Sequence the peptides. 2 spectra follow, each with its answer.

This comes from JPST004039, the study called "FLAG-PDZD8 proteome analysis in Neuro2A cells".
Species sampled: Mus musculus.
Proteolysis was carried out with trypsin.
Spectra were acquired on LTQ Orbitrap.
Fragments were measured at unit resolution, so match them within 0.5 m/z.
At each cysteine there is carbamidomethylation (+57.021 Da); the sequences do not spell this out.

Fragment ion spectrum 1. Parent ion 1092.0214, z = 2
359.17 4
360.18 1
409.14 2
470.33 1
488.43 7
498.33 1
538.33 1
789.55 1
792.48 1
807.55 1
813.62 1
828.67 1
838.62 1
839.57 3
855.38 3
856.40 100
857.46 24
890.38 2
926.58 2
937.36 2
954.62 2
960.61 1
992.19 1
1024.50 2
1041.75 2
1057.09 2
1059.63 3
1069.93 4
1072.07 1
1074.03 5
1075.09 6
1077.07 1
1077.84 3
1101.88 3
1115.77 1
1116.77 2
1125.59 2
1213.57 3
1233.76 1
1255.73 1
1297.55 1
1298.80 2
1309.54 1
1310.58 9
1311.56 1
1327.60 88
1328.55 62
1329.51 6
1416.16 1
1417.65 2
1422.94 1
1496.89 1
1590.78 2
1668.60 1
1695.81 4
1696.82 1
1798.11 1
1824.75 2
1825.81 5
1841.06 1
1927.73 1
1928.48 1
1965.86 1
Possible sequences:
  VRSSYYVVSGNDPAAEEPSR	90%
Fragment ions:
m/z 359.17: y3+ +PSR
m/z 856.40: y8+
m/z 1328.55: y13+
m/z 855.38: b7+
m/z 954.62: b8+ +V
m/z 1327.60: b12+
m/z 1695.81: b16+
m/z 1824.75: b17+ +E
m/z 926.58: a8+
m/z 1310.58: b12-NH3+ or y13-H2O+
m/z 360.18: y3+ isotope
m/z 857.46: y8+ isotope
m/z 1329.51: y13+ isotope
m/z 1696.82: b16+ isotope

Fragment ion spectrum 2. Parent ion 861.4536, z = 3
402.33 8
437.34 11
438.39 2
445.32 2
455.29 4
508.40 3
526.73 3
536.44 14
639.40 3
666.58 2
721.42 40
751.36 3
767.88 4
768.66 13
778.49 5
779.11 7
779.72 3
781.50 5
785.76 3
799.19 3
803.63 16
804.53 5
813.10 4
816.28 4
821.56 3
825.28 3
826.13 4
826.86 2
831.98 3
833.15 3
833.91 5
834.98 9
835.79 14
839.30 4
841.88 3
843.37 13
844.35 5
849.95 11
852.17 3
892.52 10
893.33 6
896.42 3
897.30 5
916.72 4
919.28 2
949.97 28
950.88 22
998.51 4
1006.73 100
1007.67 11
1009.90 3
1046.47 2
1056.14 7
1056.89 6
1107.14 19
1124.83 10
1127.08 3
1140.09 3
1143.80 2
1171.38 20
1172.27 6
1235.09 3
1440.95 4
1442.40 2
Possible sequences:
  QLETVLDDLDPENALLPAGFRQK	90%
Fragment ions:
m/z 803.63: y7+
m/z 402.33: y7++
m/z 916.72: y8+ +L
m/z 1440.95: y13+
m/z 778.49: y14++ +D
m/z 834.98: y15++ +L
m/z 892.52: y16++ +D
m/z 949.97: y17++ +D
m/z 1006.73: y18++ +L
m/z 1056.14: y19++ +V
m/z 1171.38: y21++ +ET
m/z 833.91: b15++
m/z 455.29: b4-NH3+
m/z 896.42: b8-H2O+
m/z 768.66: b14-H2O++
m/z 804.53: y7+ isotope